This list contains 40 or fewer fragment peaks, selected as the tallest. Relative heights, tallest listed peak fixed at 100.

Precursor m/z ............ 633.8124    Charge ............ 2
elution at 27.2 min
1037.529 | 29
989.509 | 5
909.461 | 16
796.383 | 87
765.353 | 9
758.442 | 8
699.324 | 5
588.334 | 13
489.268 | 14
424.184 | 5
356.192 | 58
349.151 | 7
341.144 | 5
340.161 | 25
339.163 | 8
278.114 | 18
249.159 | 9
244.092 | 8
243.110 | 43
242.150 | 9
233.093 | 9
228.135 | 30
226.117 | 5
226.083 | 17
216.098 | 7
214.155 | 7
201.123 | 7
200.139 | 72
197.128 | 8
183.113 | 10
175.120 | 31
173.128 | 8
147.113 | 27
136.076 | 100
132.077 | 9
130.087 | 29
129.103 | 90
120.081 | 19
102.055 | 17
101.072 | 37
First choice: YNAC(+57.02)AVVGGEVK, 99%
Mods: carbamidomethylation on C4
Share of listed intensity explained: 38%
Bond coverage: 6 of 11
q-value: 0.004
Neutral mass: 1265.610 Da
Stretches of unproven order: Y1-N2, A5-V6, G8-V11
Fragment assignments: 102.055 imm. E | 129.103 y1-H2O | 130.087 y1-NH3 | 136.076 imm. Y | 147.113 y1 | 226.083 int GGE-H2O | 244.092 int GGE | 278.114 b2 | 349.151 b3 | 489.268 y5 | 588.334 y6 | 758.442 y8 | 989.509 y10

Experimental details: Material from Leishmania mexicana MHOM/GT/2001/U1103 was analysed. Experimental condition: run type: fraction series; time: promastigote stage; material: deflagellated cell bodies; extract: detergent-soluble (1% octylglucoside supernatant); fraction: gel slice 3. The peptides come from proteins digested with trypsin. Which instrument? Q Exactive.